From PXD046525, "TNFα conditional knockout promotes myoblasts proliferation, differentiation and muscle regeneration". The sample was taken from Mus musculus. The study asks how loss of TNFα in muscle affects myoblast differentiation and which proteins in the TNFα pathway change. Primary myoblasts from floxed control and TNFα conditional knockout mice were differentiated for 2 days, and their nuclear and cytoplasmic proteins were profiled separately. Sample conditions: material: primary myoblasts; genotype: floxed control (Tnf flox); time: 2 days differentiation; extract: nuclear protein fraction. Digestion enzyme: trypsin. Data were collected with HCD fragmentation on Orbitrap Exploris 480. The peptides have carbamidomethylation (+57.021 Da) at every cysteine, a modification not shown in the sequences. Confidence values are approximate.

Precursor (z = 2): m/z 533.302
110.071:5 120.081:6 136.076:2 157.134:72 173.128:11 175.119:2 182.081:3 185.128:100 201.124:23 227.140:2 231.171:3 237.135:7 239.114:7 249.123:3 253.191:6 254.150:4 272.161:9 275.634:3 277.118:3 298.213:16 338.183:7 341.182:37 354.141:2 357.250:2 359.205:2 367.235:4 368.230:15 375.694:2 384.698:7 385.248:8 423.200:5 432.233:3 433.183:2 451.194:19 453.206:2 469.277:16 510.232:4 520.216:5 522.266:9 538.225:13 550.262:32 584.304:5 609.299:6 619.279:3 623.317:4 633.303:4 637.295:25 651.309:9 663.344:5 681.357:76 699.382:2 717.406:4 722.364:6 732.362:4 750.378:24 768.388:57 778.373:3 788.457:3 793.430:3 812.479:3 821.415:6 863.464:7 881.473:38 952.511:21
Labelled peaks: y2 +VL (231.171), y3 +H (368.230), y4 +T (469.277), y5 +D (584.304), y6 +P (681.357), y6^2 (341.182), y7 +S (768.388), y7^2 (384.698), y8 +L (881.473), y9 +A (952.511), b2 +LA (185.128), b3 +L (298.213), b4 +S (385.248), y6-H2O (663.344), y7-H2O (750.378), y7-H2O^2 (375.694), y8-H2O (863.464), y8-H2O^2 (432.233), b4-H2O (367.235), a2 (157.134), a4 (357.250), internal LS-CO (173.128), internal LS (201.124), internal HV (237.135), internal TH (239.114), internal ALS-H2O (254.150), internal ALS (272.161), internal THV (338.183), internal DTH (354.141), internal PDTH (451.194), internal DTHV (453.206), internal PDTHV (550.262), H immonium (110.071)
Top hit: LALSPDTHVL (confidence 0.99)
Bonds covered: 8 of 9
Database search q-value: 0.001
Precursor neutral mass: 1064.589 Da
Cleavage: one end was not made by the enzyme